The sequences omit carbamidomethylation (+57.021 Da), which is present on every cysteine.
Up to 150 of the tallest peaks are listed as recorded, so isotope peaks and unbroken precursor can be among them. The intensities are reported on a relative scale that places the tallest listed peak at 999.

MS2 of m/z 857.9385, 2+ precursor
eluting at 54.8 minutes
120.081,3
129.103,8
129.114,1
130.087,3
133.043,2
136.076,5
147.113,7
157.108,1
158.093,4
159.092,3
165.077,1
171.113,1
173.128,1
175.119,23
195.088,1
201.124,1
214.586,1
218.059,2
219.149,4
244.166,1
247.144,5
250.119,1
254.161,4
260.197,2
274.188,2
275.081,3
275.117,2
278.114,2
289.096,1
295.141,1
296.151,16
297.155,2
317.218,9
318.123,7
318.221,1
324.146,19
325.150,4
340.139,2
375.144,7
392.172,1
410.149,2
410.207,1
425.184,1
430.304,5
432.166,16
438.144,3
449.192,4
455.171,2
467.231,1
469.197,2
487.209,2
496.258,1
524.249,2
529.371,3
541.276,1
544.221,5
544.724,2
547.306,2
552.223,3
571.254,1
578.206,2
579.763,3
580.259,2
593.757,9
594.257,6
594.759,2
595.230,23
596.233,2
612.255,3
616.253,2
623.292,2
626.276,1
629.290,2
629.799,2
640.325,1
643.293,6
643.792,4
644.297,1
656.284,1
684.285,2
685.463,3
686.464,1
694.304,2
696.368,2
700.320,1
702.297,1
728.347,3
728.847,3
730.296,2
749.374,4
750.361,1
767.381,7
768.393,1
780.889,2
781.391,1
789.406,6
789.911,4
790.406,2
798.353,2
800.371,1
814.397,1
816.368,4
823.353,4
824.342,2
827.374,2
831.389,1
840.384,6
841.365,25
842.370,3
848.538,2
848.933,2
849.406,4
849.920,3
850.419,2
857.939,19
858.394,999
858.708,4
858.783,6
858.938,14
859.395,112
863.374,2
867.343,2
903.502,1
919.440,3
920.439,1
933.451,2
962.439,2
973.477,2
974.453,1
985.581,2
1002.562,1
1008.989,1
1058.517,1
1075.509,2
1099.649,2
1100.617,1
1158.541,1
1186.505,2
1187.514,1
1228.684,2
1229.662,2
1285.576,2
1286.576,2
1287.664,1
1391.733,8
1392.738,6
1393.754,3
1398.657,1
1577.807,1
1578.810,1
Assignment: HWYENHYGVVIGLK (99%)
Modified residues: none; Formula: C82H115N21O20; Calculated monoisotopic mass: 1713.8627 Da; Precursor error: -0.2 ppm; Share of listed intensity explained: 13%; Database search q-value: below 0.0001; From protein: 40S ribosomal protein S8 (Esi_0108_0022, D7FHG3); Protein positions: 111-124; Taxon: Ectocarpus siliculosus; Residues whose order the peaks leave open: none
Peak identities: 129.103 y1-H2O, 130.087 y1-NH3, 136.076 immonium Y, 147.113 y1, 159.092 immonium W, 260.197 y2, 296.151 a2, 297.155 a2 13C, 317.218 y3, 318.221 y3 13C, 324.146 b2, 325.150 b2 13C, 430.304 y4, 469.197 b3-H2O, 487.209 b3, 529.371 y5, 544.221 b8^2+, 544.724 b8^2+ 13C, 593.757 b9^2+, 594.257 b9^2+ 13C, 594.759 b9^2+ 13C2, 616.253 b4, 643.293 b10^2+, 643.792 b10^2+ 13C, 644.297 b10^2+ 13C2, 685.463 y7, 686.464 y7 13C, 696.368 y12^2+, 702.297 a5, 728.347 b12^2+, 728.847 b12^2+ 13C, 730.296 b5, 780.889 y13-NH3^2+, 781.391 y13-NH3^2+ 13C, 789.406 y13^2+, 789.911 y13^2+ 13C, 790.406 y13^2+ 13C2, 848.933 precursor-H2O^2+, 857.939 precursor^2+, 867.343 b6, 985.581 y9, 1186.505 b9, 1187.514 b9 13C, 1228.684 y11, 1285.576 b10, 1286.576 b10 13C, 1391.733 y12, 1392.738 y12 13C, 1398.657 b11, 1577.807 y13, 1578.810 y13 13C

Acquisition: Species: Ectocarpus siliculosus. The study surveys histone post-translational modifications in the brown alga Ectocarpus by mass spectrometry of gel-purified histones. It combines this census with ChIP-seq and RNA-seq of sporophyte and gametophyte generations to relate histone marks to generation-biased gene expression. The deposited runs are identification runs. Histones acid-extracted from isolated nuclei, TCA-precipitated, separated on 14% SDS-PAGE; bands excised and digested with trypsin/LysC (or chymotrypsin, ArgC, elastase); nanoLC-MS/MS on Q Exactive HF-X or TripleTOF 6600, Mascot search. The sample: strain: Ec32; material: histones from isolated nuclei; extract: acid-extracted histones, SDS-PAGE gel band, protease digest. Proteins were subjected to digestion with trypsin. Instrument and fragmentation method: Q Exactive HF-X, HCD.